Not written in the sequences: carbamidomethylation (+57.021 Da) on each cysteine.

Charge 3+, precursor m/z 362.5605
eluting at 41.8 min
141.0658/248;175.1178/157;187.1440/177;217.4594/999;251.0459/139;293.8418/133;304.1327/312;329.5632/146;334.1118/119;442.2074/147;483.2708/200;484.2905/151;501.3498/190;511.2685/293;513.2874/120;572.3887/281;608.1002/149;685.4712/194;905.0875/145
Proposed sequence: ADTLLAVVKR (fairly confident, 90%)
Precursor neutral mass: 1084.660 Da
Fragment annotation: 175.1178 (y1), 501.3498 (y4), 572.3887 (y5), 685.4712 (y6)

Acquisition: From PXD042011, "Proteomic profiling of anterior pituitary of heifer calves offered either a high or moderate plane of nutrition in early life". The origin of the sample is Bos taurus. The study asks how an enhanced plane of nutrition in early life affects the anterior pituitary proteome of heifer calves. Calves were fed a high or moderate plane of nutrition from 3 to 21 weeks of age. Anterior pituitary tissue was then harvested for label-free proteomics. Experimental condition: material: anterior pituitary; time: 21 weeks of age. The proteins underwent trypsin digestion. MS instrument: Q Exactive HF | fragmentation: HCD.